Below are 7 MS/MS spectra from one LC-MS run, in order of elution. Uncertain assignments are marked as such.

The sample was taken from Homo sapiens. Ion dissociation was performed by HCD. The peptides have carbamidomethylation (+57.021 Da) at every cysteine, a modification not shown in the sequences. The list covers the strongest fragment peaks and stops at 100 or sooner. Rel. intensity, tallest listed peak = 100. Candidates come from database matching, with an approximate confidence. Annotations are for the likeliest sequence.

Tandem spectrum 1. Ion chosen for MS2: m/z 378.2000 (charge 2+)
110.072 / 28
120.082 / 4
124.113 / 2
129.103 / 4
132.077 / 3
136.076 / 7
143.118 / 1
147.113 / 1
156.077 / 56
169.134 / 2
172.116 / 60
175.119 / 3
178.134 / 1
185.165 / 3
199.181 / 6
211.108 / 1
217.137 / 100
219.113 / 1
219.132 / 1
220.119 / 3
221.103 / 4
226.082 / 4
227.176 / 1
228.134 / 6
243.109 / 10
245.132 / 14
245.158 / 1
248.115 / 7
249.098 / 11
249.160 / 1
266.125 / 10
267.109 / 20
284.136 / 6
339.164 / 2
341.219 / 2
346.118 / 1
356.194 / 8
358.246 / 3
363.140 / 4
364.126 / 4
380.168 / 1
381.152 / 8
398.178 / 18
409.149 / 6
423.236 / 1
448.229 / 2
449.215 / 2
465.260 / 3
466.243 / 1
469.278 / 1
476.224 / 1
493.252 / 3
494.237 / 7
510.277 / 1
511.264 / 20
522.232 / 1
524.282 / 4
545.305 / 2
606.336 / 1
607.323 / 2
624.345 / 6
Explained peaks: 156.077 y1+, 284.136 y2+, 398.178 y3+, 511.264 y4+, 624.345 y5+, 245.132 b2+, 266.125 y2-H2O+, 267.109 y2-NH3+, 380.168 y3-H2O+, 381.152 y3-NH3+, 493.252 y4-H2O+, 494.237 y4-NH3+, 607.323 y5-NH3+, 217.137 a2+, 199.181 int LL-CO, 227.176 int LL, 228.134 int LN, 243.109 int NQ, 341.219 int LLN, 356.194 int LNQ, 469.278 int LLNQ, 110.072 immonium H
Call: MLLNQH
Match confidence: 45%
Could also be: MLINQH 45%
The I/L forms fit the peaks equally well.
Neutral mass: 754.385 Da

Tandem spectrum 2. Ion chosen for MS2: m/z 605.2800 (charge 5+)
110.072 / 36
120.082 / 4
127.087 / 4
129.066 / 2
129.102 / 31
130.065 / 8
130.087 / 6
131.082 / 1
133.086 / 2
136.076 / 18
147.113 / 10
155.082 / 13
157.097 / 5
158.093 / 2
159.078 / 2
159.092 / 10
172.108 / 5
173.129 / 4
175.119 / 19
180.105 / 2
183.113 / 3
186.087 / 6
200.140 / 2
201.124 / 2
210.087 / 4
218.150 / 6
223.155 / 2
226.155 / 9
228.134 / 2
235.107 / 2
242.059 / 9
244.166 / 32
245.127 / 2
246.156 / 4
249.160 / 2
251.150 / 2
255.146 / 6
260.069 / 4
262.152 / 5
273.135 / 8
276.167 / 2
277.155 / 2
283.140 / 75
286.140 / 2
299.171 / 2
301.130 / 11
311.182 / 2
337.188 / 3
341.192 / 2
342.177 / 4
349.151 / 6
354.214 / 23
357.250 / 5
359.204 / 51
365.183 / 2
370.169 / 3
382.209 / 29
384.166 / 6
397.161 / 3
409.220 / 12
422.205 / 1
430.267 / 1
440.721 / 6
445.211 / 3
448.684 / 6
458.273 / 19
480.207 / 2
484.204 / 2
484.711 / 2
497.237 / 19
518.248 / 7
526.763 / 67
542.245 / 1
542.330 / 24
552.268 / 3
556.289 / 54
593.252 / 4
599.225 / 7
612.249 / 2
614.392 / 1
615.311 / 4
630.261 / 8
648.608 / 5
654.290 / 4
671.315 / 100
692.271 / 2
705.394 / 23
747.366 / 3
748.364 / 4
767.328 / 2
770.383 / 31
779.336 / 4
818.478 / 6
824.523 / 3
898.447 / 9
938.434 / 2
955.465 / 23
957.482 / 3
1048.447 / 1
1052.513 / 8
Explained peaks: 175.119 y1+, 246.156 y2+, 409.220 y3+, 556.289 y4+, 671.315 y5+, 770.383 y6+, 898.447 y7+, 955.465 y8+, 1052.513 y9+, 526.763 y9++, 158.093 y1-NH3+, 654.290 y5-NH3+, 440.721 y7-H2O++, 938.434 y8-NH3+, 518.248 y9-NH3++, 283.140 int PGQ, 382.209 int VPGQ, 497.237 int PGQVD, 120.082 immonium F, 136.076 immonium Y
Call: (ac)-FSRSFSSDSGSSPASERGVPGQVDFYAR
Match confidence: 90%
Elemental formula: C130H192N38O46; Calculated mass: 3021.3853 Da; Error: -7.2 ppm; Neutral mass: 3021.364 Da; Order not shown by the fragments: F1-V19

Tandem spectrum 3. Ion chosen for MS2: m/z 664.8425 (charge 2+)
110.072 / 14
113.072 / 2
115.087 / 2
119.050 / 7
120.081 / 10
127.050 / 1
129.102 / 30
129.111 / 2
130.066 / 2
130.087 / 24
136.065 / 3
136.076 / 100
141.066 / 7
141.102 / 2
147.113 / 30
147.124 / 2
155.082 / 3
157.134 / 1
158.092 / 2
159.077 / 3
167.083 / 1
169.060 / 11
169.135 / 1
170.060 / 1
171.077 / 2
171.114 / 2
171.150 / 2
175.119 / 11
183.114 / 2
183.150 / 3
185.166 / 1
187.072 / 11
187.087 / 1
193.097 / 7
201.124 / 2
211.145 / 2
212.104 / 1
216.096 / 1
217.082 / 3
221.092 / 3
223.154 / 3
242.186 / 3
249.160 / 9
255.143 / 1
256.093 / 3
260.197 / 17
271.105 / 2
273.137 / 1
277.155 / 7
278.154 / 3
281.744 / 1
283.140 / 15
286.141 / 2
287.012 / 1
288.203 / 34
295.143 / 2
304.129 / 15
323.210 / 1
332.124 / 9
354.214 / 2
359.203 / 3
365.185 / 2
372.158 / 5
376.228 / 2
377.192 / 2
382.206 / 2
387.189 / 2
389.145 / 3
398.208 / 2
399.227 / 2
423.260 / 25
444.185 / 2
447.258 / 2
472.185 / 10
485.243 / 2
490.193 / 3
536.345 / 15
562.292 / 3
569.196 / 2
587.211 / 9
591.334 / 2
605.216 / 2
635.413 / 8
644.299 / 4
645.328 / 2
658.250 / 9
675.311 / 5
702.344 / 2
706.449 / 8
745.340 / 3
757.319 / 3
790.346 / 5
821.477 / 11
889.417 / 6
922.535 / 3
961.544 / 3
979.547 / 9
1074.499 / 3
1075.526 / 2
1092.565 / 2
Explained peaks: 147.113 y1+, 260.197 y2+, 423.260 y3+, 536.345 y4+, 635.413 y5+, 706.449 y6+, 821.477 y7+, 979.547 y9+, 187.072 b2+, 129.102 y1-H2O+, 130.087 y1-NH3+, 242.186 y2-H2O+, 961.544 y9-H2O+, 169.060 b2-H2O+, 332.124 b3-H2O+, 389.145 b4-H2O+, 490.193 b5-H2O+, 605.216 b6-H2O+, 159.077 a2+, 171.114 int AV, 193.097 int GY-CO, 217.082 int TD, 221.092 int GY, 249.160 int IY-CO, 277.155 int IY, 286.141 int DAV, 387.189 int TDAV, 399.227 int DAVI, 447.258 int AVIY, 136.076 immonium Y
Call: EGYGTDAVIYIK
Match confidence: 99%
Elemental formula: C61H93N13O20; Calculated mass: 1327.6660 Da; Error: +3.4 ppm; Neutral mass: 1327.670 Da; Order not shown by the fragments: E1-G2, G4-T5

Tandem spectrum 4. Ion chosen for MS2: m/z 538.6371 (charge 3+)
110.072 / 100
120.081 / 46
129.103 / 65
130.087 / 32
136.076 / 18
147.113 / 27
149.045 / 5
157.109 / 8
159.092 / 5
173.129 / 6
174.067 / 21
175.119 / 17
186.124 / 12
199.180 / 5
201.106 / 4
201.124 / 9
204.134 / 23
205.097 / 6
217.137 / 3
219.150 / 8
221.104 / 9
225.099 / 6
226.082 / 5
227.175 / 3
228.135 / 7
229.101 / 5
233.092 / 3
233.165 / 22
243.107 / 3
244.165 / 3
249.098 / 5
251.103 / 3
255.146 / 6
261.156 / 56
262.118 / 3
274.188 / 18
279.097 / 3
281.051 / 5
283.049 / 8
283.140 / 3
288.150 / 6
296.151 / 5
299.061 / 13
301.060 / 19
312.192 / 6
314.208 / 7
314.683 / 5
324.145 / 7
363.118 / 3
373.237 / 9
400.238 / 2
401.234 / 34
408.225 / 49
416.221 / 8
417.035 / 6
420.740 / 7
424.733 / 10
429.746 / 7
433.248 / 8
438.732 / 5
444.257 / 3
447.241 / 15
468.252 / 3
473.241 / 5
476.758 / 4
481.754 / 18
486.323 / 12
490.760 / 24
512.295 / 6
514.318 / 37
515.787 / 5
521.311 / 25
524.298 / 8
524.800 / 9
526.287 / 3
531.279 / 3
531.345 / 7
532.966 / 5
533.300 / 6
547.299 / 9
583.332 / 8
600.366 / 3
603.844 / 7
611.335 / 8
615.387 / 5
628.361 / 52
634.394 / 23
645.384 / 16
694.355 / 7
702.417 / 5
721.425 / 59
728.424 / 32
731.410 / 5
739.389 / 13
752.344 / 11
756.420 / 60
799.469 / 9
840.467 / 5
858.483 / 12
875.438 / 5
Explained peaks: 147.113 y1+, 204.134 y2+, 261.156 y3+, 408.225 y4+, 521.311 y5+, 634.394 y6+, 721.425 y7+, 858.483 y8+, 429.746 y8++, 288.150 b2+, 401.234 b3+, 514.318 b4+, 628.361 b5+, 314.683 b5++, 756.420 b6+, 447.241 b7++, 490.760 b8++, 547.299 b9++, 603.844 b10++, 129.103 y1-H2O+, 130.087 y1-NH3+, 186.124 y2-H2O+, 840.467 y8-H2O+, 420.740 y8-H2O++, 611.335 b5-NH3+, 739.389 b6-NH3+, 438.732 b7-NH3++, 481.754 b8-H2O++, 373.237 a3+, 486.323 a4+, 600.366 a5+, 728.424 a6+, 532.966 precursor-NH3+++, 173.129 int SL-CO, 199.180 int LL-CO, 201.124 int SL, 205.097 int FG, 225.099 int HS, 227.175 int LL, 228.135 int LN, 243.107 int NQ, 262.118 int FGG, 314.208 int SLL, 110.072 immonium H, 120.081 immonium F, 533.300 precursor-NH3+++ isotope
Call: RMLLNQHSLLFGGK
Match confidence: 99%
Elemental formula: C72H120N22O18S; Calculated mass: 1612.8872 Da; Error: +1.4 ppm; Neutral mass: 1612.889 Da; Order not shown by the fragments: R1-M2

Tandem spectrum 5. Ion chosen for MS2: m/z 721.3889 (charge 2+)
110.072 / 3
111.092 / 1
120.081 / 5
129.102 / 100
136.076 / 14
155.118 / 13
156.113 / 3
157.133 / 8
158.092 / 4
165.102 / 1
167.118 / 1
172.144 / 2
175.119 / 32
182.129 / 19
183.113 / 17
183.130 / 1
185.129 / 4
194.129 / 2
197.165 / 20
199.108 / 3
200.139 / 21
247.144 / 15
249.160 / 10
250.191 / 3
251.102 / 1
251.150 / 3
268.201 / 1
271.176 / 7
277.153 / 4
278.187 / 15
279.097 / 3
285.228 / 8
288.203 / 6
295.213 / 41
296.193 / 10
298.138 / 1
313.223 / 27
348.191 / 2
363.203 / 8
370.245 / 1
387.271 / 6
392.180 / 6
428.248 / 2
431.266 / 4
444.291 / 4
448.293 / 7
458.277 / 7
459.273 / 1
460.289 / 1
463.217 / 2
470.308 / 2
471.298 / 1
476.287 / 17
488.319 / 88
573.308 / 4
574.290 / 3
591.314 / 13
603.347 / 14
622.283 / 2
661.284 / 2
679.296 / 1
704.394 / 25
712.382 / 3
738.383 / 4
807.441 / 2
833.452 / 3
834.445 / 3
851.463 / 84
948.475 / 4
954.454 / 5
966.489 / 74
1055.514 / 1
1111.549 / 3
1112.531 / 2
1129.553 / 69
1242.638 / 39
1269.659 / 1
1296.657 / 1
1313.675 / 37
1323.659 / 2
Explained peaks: 175.119 y1+, 288.203 y2+, 387.271 y3+, 488.319 y4+, 603.347 y5+, 704.394 y6+, 851.463 y7+, 966.489 y8+, 1129.553 y9+, 1242.638 y10+, 1313.675 y11+, 200.139 b2+, 313.223 b3+, 476.287 b4+, 591.314 b5+, 738.383 b6+, 954.454 b8+, 1055.514 b9+, 158.092 y1-NH3+, 271.176 y2-NH3+, 370.245 y3-NH3+, 470.308 y4-H2O+, 471.298 y4-NH3+, 833.452 y7-H2O+, 948.475 y8-H2O+, 1111.549 y9-H2O+, 1112.531 y9-NH3+, 1296.657 y11-NH3+, 182.129 b2-H2O+, 183.113 b2-NH3+, 295.213 b3-H2O+, 296.193 b3-NH3+, 458.277 b4-H2O+, 573.308 b5-H2O+, 574.290 b5-NH3+, 172.144 a2+, 285.228 a3+, 448.293 a4+, 712.382 precursor-H2O++, 157.133 int AI-CO, 185.129 int AI, 249.160 int IY-CO, 251.102 int YD-CO, 277.153 int IY, 279.097 int YD, 348.191 int AIY, 392.180 int IYD, 463.217 int AIYD, 120.081 immonium F, 136.076 immonium Y
Call: KAIYDFTDTVIR
Match confidence: 99%
Elemental formula: C66H104N16O20; Calculated mass: 1440.7613 Da; Error: +1.4 ppm; Neutral mass: 1440.763 Da; Order not shown by the fragments: none

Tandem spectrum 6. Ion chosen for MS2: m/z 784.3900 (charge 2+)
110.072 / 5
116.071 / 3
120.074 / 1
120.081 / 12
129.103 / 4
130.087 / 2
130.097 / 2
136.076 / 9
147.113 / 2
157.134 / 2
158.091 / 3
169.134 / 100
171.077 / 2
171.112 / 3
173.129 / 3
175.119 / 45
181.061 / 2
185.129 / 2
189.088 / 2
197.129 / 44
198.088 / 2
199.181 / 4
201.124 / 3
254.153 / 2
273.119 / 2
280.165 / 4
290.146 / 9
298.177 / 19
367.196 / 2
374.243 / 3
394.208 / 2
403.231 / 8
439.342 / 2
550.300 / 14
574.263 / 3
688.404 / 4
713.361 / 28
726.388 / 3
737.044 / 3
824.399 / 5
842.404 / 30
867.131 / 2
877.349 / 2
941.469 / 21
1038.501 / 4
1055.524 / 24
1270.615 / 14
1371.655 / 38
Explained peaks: 175.119 y1+, 290.146 y2+, 403.231 y3+, 550.300 y4+, 713.361 y5+, 842.404 y6+, 941.469 y7+, 1055.524 y8+, 1270.615 y10+, 1371.655 y11+, 197.129 b2+, 298.177 b3+, 726.388 b7+, 158.091 y1-NH3+, 273.119 y2-NH3+, 824.399 y6-H2O+, 1038.501 y8-NH3+, 280.165 b3-H2O+, 367.196 b4-H2O+, 169.134 a2+, 171.077 int TS-H2O, 173.129 int VT-CO, 189.088 int TS, 201.124 int VT, 120.081 immonium F, 136.076 immonium Y
Call: PVTSQNVQ(deam)YFLDR
Match confidence: 99%
Elemental formula: C70H106N18O23; Calculated mass: 1566.7678 Da; Error: -1.5 ppm; Neutral mass: 1566.765 Da; Order not shown by the fragments: P1-V2, S4-Q5

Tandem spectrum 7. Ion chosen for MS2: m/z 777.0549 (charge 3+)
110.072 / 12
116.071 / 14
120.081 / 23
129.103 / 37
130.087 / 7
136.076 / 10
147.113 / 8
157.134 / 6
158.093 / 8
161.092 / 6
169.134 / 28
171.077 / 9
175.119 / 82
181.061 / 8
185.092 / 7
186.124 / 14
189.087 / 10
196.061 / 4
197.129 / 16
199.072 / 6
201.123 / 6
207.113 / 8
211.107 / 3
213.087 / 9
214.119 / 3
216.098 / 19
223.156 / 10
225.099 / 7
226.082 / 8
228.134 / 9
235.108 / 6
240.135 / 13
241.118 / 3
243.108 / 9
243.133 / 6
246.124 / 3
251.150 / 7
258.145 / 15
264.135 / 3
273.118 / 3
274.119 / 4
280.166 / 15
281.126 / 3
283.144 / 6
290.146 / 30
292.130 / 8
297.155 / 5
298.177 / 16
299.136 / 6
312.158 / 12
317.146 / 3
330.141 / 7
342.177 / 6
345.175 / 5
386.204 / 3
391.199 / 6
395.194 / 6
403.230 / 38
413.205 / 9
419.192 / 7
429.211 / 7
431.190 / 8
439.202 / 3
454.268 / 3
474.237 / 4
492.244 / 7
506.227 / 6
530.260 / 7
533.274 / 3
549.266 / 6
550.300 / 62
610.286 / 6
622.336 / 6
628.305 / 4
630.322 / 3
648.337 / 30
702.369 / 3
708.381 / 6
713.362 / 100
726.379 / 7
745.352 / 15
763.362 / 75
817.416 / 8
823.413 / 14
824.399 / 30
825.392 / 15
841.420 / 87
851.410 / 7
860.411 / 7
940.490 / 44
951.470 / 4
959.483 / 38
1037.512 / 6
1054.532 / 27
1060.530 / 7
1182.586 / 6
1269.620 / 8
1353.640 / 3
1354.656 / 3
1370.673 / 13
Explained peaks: 175.119 y1+, 290.146 y2+, 403.230 y3+, 550.300 y4+, 713.362 y5+, 841.420 y6+, 940.490 y7+, 1054.532 y8+, 1182.586 y9+, 1269.620 y10+, 1370.673 y11+, 258.145 b2+, 345.175 b3+, 492.244 b4+, 549.266 b5+, 648.337 b6+, 763.362 b7+, 860.411 b8+, 959.483 b9+, 1060.530 b10+, 158.093 y1-NH3+, 273.118 y2-NH3+, 386.204 y3-NH3+, 533.274 y4-NH3+, 823.413 y6-H2O+, 824.399 y6-NH3+, 1037.512 y8-NH3+, 1353.640 y11-NH3+, 240.135 b2-H2O+, 241.118 b2-NH3+, 474.237 b4-H2O+, 630.322 b6-H2O+, 745.352 b7-H2O+, 161.092 int TS-CO, 169.134 int PV-CO, 171.077 int TS-H2O, 185.092 int DP-CO, 186.124 int NV-CO, 189.087 int TS, 197.129 int PV, 201.123 int VT, 207.113 int SF-CO, 213.087 int DP, 214.119 int NV, 216.098 int SQ, 228.134 int VQ, 235.108 int SF, 243.108 int QN, 264.135 int QY-CO, 280.166 int PVT-H2O, 292.130 int QY, 298.177 int PVT, 299.136 int TSQ-H2O, 312.158 int VDP, 317.146 int TSQ, 330.141 int SQN, 342.177 int QNV, 391.199 int VQY, 413.205 int DPVT, 419.192 int FGVD, 429.211 int SQNV, 431.190 int TSQN, 120.081 immonium F, 136.076 immonium Y
Call: KESFGVDPVTSQNVQYFLDR
Match confidence: 99%
Elemental formula: C104H157N27O34; Calculated mass: 2328.1386 Da; Error: +1.8 ppm; Neutral mass: 2328.143 Da; Order not shown by the fragments: K1-E2